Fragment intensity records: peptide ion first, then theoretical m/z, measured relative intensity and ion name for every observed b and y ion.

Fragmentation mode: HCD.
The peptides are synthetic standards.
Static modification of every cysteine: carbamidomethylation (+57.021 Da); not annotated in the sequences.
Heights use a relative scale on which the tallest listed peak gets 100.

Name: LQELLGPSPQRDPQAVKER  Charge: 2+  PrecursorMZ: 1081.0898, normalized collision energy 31
175.119 15 y1
242.150 4 b2
304.162 1 y2
371.193 8 b3
432.257 3 y3
484.277 4 b4
531.325 1 y4
602.362 2 y5
662.360 1 y11++
754.402 2 y13++
782.913 3 y14++
815.931 1 b15++
827.473 100 y7
838.467 1 b8
839.455 1 y15++
895.997 9 y16++
929.513 1 b17++
942.500 2 y8
960.518 1 y17++
994.034 2 b18++
1024.548 1 y18++
1063.578 4 b10
1219.679 2 b11
1323.713 1 y11
1334.706 65 b12
1559.818 1 b14
1630.855 1 b15
1729.923 1 b16
1987.061 3 b18

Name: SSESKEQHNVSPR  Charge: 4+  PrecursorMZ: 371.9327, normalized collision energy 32
175.071 14 b2
175.119 66 y1
272.172 63 y2
355.191 34 y6++
359.204 100 y3
394.539 13 y10+++
457.204 8 b8++
458.272 65 y4
483.741 12 y8++
547.789 11 y9++
572.315 96 y5
591.305 35 y10++
709.374 39 y6
837.433 13 y7
966.475 16 y8

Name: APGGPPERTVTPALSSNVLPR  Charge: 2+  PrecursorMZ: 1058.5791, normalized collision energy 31
169.097 12 b2
175.119 39 y1
272.172 100 y2
283.140 19 b4
380.193 16 b5
385.256 33 y3
484.324 20 y4
580.807 7 b12++
598.367 13 y5
606.288 12 b7
616.325 30 b13++
672.867 30 b14++
685.399 11 y6
716.383 25 b15++
755.939 97 y14++
759.899 18 b16++
762.389 29 b8
772.431 21 y7
816.921 55 b17++
863.437 13 b9
866.455 63 b18++
868.986 8 y16++
885.515 11 y8
917.513 40 y17++
922.997 14 b19++
946.023 22 y18++
962.505 19 b10
974.534 95 y19++
1053.605 95 y10
1063.553 48 b11
1154.653 54 y11
1231.643 14 b13
1253.721 28 y12
1344.727 21 b14
1354.769 39 y13
1731.902 10 b18
1844.986 12 b19